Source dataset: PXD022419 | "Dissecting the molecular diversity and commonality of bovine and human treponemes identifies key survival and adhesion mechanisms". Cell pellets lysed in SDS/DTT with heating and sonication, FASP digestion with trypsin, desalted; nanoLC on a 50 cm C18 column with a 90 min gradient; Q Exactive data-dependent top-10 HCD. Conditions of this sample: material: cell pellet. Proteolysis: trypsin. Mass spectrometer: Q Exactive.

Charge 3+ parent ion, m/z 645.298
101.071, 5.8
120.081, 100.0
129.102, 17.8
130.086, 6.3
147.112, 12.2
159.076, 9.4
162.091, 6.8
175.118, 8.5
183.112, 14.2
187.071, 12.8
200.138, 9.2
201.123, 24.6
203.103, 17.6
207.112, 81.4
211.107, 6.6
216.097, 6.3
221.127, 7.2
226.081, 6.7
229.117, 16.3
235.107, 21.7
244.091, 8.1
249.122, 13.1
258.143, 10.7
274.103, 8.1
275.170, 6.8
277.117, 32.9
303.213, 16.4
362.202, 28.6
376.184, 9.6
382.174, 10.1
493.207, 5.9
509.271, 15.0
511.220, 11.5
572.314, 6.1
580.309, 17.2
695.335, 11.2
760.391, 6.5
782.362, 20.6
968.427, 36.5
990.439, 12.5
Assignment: SFFEVENIGESDAFSQK (0.99)
Mods: none | Calculated mass: 1932.8741 Da | Explained intensity: 85% | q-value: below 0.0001 | Source protein: Uncharacterized protein (HMPREF9195_02378, A0AA87NSI6) | Residues whose order the peaks leave open: S1-F2, V5-I8, G9-E10
Ions assigned: immonium Q at 101.071; immonium F at 120.081; y(1)-H2O at 129.102; y(1)-NH3 at 130.086; y(1) at 147.112; GE-CO internal at 159.076; GE internal at 187.071; EV-CO internal at 201.123; a(2) at 207.112; EV-H2O internal at 211.107; SQ internal at 216.097; EN-H2O internal at 226.081; EV internal at 229.117; b(2) at 235.107; EN internal at 244.091; FE-CO internal at 249.122; y(2)-NH3 at 258.143; GES internal at 274.103; y(2) at 275.170; FE internal at 277.117; y(3) at 362.202; FEV internal at 376.184; b(3) at 382.174; b(4)-H2O at 493.207; y(4) at 509.271; b(4) at 511.220; y(5) at 580.309; y(6) at 695.335; y(7) at 782.362; y(9) at 968.427